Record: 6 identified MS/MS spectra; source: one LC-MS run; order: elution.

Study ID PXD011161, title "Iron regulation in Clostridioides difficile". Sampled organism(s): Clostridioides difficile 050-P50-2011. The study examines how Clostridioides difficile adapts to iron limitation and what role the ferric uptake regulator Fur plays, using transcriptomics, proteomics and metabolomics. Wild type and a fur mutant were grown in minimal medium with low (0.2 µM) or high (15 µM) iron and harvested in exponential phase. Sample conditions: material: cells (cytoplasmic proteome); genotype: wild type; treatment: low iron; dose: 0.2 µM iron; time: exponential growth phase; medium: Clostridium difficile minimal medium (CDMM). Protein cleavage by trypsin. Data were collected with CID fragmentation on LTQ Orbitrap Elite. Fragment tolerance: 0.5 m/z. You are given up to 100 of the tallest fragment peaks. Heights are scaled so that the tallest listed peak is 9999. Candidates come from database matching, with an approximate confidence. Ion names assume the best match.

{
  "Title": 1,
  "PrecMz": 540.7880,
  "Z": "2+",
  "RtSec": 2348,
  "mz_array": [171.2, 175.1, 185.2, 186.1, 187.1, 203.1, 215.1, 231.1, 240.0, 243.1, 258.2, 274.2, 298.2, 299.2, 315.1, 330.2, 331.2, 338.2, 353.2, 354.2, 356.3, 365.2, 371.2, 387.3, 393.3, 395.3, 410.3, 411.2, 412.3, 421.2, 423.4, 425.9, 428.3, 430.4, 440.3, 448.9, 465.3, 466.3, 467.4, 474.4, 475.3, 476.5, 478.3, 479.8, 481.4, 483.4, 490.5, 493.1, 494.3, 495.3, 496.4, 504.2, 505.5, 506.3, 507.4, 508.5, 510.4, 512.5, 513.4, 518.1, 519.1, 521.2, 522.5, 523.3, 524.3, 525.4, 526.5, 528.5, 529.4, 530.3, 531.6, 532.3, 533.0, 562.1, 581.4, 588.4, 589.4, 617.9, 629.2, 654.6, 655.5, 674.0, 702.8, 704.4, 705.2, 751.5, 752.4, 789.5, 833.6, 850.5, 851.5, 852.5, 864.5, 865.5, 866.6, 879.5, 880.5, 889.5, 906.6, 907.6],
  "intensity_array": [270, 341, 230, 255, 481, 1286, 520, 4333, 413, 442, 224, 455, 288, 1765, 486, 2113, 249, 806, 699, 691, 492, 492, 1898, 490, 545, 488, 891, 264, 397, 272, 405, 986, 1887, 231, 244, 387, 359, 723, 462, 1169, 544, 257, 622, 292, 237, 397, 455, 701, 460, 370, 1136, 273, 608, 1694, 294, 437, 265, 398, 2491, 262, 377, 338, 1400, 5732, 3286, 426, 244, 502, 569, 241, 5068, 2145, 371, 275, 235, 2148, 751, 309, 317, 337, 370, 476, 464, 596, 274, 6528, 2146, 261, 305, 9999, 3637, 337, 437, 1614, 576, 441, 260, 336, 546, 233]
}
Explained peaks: 175.1 -> y1; 203.1 -> a2; 231.1 -> b2; 274.2 -> y2; 330.2 -> b3; 387.3 -> y3; 425.9 -> y7^2+; 474.4 -> y4; 531.6 -> precursor-H2O^2+; 588.4 -> y5; 751.5 -> y6; 752.4 -> y6 13C; 789.5 -> b7-H2O; 850.5 -> y7; 851.5 -> y7 13C; 889.5 -> b8-NH3
Peptide matches:
- TEVYNSIVR - 0.99
Mods: none; Elemental formula: C47H77N13O16; Calculated mass: 1079.5611 Da; Precursor error: +0.3 ppm; Protein match: Chromosome partition protein Smc (smc, Q18BB2); Taxon: Clostridioides difficile; Order not fixed by the main ion series: T1-E2

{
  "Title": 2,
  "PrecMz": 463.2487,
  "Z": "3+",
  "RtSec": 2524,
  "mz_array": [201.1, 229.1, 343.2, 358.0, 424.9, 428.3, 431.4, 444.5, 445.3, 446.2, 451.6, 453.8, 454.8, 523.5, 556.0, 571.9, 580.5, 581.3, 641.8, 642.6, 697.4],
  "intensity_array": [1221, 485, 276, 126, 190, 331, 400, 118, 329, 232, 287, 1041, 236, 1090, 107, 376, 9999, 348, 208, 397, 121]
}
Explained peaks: 201.1 -> a2; 229.1 -> b2; 343.2 -> b3; 428.3 -> a4; 431.4 -> y7^2+; 451.6 -> b8^2+; 523.5 -> y9^2+; 580.5 -> y10^2+
Peptide matches:
- DINIAFNNKPNK - 0.90
Mods: none; Elemental formula: C61H98N18O19; Calculated mass: 1386.7256 Da; Precursor error: -0.9 ppm; Order not fixed by the main ion series: D1-I2, I4-A5, F6-N8, K9-K12

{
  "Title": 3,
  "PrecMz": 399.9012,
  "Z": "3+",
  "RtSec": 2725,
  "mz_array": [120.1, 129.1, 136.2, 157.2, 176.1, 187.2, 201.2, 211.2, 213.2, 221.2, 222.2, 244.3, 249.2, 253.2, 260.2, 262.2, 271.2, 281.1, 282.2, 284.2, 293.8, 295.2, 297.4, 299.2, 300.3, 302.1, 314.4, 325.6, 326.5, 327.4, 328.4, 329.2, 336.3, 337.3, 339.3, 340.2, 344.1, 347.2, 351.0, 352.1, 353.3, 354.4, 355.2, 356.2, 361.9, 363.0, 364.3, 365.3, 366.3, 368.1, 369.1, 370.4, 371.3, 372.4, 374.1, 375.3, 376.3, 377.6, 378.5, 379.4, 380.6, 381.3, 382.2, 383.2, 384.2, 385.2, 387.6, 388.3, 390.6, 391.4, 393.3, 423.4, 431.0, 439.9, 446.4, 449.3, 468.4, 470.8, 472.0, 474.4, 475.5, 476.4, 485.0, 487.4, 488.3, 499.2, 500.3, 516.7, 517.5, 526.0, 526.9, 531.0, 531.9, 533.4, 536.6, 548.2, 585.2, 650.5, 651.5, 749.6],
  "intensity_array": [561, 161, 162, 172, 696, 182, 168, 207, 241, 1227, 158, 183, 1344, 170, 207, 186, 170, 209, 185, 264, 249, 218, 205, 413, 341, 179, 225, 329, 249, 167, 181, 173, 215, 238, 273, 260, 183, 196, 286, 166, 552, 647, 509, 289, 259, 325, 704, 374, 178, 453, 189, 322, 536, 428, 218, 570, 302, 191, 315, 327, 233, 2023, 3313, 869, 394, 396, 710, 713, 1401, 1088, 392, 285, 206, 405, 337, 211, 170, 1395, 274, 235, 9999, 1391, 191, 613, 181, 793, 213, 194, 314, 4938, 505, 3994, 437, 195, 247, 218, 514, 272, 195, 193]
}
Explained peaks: 221.2 -> a2; 249.2 -> b2; 388.3 -> y3; 449.3 -> b4; 475.5 -> y8^2+; 487.4 -> y4; 488.3 -> y4 13C; 526.0 -> y9^2+; 650.5 -> y5
Peptide matches:
- FTAEVYVLKK - 0.99
Mods: none; Elemental formula: C58H92N12O15; Calculated mass: 1196.6805 Da; Precursor error: +1.1 ppm; Protein match: Elongation factor Tu (tuf1, Q18CE4); Taxon: Clostridioides difficile; Order not fixed by the main ion series: A3-E4, L8-K10

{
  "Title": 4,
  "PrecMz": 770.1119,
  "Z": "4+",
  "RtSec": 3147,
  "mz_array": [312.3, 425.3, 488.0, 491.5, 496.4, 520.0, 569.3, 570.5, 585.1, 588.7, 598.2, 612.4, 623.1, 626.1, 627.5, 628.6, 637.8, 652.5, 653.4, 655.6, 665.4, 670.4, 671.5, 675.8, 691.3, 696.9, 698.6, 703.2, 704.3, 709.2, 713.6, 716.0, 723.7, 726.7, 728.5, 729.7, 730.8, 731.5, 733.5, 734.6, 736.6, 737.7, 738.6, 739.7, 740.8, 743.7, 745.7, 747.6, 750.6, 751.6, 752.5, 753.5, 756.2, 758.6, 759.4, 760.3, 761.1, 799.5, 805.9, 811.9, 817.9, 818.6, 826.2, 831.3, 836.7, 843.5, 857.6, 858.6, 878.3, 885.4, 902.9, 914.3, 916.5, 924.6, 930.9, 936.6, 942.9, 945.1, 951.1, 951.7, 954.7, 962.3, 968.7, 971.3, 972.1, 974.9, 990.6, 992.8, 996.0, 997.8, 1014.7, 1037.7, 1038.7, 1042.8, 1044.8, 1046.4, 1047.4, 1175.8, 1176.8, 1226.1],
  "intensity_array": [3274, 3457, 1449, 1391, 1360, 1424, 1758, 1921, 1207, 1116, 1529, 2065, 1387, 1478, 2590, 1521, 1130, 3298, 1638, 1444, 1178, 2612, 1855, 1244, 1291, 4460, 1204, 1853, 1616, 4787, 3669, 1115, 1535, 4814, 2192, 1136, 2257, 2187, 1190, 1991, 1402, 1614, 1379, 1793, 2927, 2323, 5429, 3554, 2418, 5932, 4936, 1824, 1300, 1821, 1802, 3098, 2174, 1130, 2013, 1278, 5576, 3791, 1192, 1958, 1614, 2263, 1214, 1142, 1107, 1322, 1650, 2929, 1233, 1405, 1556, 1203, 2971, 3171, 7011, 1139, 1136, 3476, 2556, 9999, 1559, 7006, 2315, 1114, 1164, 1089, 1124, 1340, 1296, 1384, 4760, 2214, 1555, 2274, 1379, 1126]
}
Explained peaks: 569.3 -> b10^2+; 570.5 -> y6; 627.5 -> y7; 696.9 -> y21^3+; 728.5 -> y8; 729.7 -> y8 13C; 745.7 -> y22^3+; 843.5 -> b8; 885.4 -> y17^2+; 951.1 -> y27^3+; 971.3 -> y20^2+; 974.9 -> y28^3+; 990.6 -> b9; 996.0 -> b19^2+; 1044.8 -> y21^2+; 1175.8 -> b22^2+; 1226.1 -> b23^2+ or y24-H2O^2+
Peptide matches:
- GVAPM(+15.99)HYAFM(+15.99)GGGGNQHVFTEETGPAIAAK - 0.98
Mods: oxidation on M5 and oxidation on M10; Elemental formula: C135H201N37O42S2; Calculated mass: 3076.4171 Da; Precursor error: +0.4 ppm; Order not fixed by the main ion series: G1-V2, P4-A8, G14-F19, T20-E22, P25-K30

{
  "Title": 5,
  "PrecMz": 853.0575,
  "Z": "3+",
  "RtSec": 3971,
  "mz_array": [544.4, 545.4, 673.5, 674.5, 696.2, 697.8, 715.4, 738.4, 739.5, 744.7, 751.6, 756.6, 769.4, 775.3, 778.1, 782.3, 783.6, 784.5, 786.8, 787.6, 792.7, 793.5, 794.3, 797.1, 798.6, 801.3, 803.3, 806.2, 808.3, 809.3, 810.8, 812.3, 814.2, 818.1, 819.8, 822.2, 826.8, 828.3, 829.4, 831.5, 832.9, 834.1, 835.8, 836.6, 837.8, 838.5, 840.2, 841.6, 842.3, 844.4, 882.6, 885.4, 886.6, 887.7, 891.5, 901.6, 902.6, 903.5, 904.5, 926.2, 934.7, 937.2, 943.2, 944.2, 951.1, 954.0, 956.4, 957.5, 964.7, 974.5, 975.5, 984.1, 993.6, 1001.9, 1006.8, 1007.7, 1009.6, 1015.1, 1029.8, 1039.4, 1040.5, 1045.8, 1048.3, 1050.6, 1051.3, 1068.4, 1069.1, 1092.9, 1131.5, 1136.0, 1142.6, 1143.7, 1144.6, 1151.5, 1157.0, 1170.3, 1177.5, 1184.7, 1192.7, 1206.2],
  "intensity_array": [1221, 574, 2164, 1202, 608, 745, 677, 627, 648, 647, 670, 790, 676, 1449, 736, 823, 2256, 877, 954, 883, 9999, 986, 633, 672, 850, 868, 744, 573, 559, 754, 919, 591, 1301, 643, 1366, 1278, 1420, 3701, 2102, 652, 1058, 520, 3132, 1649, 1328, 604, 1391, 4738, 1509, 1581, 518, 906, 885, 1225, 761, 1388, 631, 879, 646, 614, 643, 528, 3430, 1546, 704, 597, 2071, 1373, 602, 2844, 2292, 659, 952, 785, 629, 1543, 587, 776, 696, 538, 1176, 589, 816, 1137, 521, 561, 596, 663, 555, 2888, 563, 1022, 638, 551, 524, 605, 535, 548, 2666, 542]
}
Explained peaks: 544.4 -> y5; 545.4 -> y5 13C; 673.5 -> y6; 674.5 -> y6 13C; 792.7 -> y15^2+; 828.3 -> y16^2+; 885.4 -> b8-H2O; 901.6 -> y17^2+; 903.5 -> b8; 904.5 -> b8 13C; 943.2 -> b18^2+; 956.4 -> b9-H2O; 957.5 -> b9-H2O 13C; 1007.7 -> b19^2+; 1142.6 -> b11
Peptide matches:
- GSDGFEYFAPANTDANNIEGQAIR - 0.90
Mods: none; Elemental formula: C110H161N31O40; Calculated mass: 2556.1517 Da; Precursor error: -0.4 ppm; Protein match: Toxin A (tcdA, A0A0M4H9X4); Taxon: Clostridioides difficile; Order not fixed by the main ion series: G1-Y7, P10-A11, N12-I18, G20-R24

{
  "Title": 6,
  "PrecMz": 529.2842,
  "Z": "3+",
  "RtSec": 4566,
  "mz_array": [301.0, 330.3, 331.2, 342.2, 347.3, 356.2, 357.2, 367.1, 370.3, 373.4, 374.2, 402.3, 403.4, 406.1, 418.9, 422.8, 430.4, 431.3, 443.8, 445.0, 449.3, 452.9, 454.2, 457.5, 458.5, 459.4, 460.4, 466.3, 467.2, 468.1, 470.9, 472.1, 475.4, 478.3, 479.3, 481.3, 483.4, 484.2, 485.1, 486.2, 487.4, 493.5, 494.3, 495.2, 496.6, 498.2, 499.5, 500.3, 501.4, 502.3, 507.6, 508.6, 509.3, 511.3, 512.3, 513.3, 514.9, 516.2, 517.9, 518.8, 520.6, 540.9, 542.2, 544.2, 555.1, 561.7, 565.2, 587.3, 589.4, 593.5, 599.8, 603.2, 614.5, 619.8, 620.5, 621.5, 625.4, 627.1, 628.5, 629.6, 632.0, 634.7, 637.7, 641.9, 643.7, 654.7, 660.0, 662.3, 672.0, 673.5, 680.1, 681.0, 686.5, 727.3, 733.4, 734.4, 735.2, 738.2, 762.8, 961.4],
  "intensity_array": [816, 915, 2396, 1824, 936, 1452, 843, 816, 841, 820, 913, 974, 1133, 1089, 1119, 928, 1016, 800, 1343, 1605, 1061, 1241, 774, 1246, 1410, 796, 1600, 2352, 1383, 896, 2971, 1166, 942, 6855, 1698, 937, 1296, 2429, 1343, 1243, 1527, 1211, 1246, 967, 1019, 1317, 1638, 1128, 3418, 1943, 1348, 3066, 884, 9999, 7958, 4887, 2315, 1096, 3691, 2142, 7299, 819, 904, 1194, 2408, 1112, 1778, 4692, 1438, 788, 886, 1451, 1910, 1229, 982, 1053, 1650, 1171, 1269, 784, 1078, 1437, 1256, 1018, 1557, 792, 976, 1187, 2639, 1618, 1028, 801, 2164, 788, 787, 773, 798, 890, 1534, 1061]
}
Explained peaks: 331.2 -> y3; 356.2 -> b3; 370.3 -> y6^2+; 478.3 -> y4; 479.3 -> y4 13C; 481.3 -> b8^2+; 620.5 -> b5; 625.4 -> y5; 628.5 -> b10^2+; 733.4 -> b6; 961.4 -> b8
Peptide matches:
- ILETYLNNFFVGR - 0.90
Mods: none; Elemental formula: C75H112N18O20; Calculated mass: 1584.8300 Da; Precursor error: +0.5 ppm; Order not fixed by the main ion series: I1-E3, T4-Y5, V11-R13